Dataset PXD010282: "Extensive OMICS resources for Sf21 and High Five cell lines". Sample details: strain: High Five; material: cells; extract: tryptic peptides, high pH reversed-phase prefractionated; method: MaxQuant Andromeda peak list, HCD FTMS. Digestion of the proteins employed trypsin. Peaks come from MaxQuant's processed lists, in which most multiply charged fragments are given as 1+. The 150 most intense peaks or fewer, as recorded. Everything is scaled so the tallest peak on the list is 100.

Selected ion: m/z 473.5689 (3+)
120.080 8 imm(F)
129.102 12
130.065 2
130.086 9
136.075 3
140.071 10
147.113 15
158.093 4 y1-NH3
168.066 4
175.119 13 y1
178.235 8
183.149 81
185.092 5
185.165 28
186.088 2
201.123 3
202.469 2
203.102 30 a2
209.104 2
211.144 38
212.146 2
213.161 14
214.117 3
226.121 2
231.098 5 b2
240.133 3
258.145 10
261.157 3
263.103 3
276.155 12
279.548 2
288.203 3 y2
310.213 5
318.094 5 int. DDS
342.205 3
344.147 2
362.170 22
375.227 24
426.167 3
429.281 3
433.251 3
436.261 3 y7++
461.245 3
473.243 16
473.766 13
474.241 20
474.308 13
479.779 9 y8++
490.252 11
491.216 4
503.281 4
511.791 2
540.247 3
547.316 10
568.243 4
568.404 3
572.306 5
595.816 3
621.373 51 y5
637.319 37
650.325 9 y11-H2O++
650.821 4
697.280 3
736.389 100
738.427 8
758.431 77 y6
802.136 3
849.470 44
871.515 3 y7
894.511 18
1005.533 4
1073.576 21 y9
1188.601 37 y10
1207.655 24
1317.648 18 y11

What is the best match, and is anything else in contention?
  TEDDSLHFVSLR [high, 99%]